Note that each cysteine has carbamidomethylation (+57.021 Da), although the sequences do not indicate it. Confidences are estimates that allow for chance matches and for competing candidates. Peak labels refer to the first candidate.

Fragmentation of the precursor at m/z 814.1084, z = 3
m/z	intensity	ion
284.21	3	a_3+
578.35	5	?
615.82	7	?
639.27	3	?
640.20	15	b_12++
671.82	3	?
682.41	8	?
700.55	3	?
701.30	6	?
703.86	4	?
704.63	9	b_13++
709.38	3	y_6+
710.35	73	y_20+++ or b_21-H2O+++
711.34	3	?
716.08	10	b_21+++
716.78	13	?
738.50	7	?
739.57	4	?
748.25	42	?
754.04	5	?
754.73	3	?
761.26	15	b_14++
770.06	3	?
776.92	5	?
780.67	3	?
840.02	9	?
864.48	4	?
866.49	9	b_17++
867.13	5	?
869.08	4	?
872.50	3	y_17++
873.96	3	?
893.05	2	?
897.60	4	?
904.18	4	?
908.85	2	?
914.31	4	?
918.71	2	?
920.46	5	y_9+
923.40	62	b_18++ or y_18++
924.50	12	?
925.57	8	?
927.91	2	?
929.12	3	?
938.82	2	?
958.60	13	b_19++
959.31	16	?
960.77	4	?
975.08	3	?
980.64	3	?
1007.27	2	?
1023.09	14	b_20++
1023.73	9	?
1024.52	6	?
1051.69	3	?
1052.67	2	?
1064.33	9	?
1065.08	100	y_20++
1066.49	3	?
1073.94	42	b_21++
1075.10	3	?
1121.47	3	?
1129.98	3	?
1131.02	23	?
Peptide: DPVQRTGKPLSVELGPGLAETIY 99%
Chemical formula: C109H178N28O35 | Theoretical neutral mass: 2439.3009 Da | Matched intensity: 57% | Bonds covered: 9 of 22 | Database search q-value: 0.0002 | Protein: V-type proton ATPase catalytic subunit A (vma1, P31406) | Protein positions: 84-106 | Species: Schizosaccharomyces pombe | Residues the ladder does not order: D1-V3, Q4-T6, G7-V12, G15-G17, L18-A19, I22-Y23

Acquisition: Source species: Schizosaccharomyces pombe OY26. The study compares proteases alternative to trypsin (elastase, AspN, GluC, chymotrypsin, proteinase K), alone or in sequential digestion with trypsin, for protein identification and sequence coverage in fission yeast whole cell lysates. The runs deposited here are replicate digests of one lysate with AspN or GluC. Conditions of this sample: strain: oy26; material: whole cell lysate; extract: in-gel digest with AspN. Enzymatic digestion was performed using Asp-N. Tandem mass spectra were obtained on LTQ Orbitrap Elite by means of CID fragmentation. Fragment tolerance: 0.5 m/z.